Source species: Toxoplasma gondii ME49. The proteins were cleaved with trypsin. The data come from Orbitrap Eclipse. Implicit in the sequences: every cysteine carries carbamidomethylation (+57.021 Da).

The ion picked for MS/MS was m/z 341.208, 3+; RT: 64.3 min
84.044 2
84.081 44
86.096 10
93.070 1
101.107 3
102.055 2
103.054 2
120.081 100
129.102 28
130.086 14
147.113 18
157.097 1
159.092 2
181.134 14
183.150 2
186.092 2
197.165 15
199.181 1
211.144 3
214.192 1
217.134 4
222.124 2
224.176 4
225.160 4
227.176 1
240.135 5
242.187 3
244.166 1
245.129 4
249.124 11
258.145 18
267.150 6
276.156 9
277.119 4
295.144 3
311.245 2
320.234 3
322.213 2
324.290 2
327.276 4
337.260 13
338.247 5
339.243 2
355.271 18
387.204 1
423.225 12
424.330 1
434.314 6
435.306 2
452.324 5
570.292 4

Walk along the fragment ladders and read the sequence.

The 3+ precursor at m/z 341.208 corresponds to a neutral mass of 1020.602 Da.

y series, C-terminal residue first, counted from water plus a proton (19.018):
y1 147.113: +128.095 = K
y2 276.156: +129.043 = E
y3 423.225: +147.069 = F
y4 570.292: +147.067 = F
The last y ion falls 451.32 short of MH+, which corresponds to an unread stretch

Here is the b series, read from the N-terminus and starting from a proton (1.007):
b2 242.187: +241.180 = tentatively K + L/I, order unknown
b3 355.271: +113.084 = L/I
b4 452.324: +97.053 = P

That gives [gap 241.180]LPFFEK; these steps do not settle the rest. L = Leu or Ile.

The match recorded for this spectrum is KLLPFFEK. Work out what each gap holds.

241.180 Da is KL, whose residues add up to 241.179.
The peptide's calculated mass is 1020.601 Da.

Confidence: 0.99
Peaks accounted for: 84.044 (immonium E-H2O), 84.081 (immonium K-NH3), 86.096 (immonium L/I), 101.107 (a1), 102.055 (immonium E), 120.081 (immonium F), 129.102 (y1-H2O), 130.086 (y1-NH3), 147.113 (y1), 183.150 (internal LP-CO), 199.181 (internal LL-CO), 211.144 (internal LP), 214.192 (a2), 217.134 (internal PF-CO), 224.176 (b2-H2O), 225.160 (b2-NH3), 227.176 (internal LL), 242.187 (b2), 245.129 (internal PF), 249.124 (internal FE-CO), 258.145 (y2-H2O), 267.150 (internal FF-CO), 276.156 (y2), 277.119 (internal FE), 295.144 (internal FF), 327.276 (a3), 337.260 (b3-H2O), 338.247 (b3-NH3), 355.271 (b3), 423.225 (y3), 424.330 (a4), 434.314 (b4-H2O), 452.324 (b4), 570.292 (y4)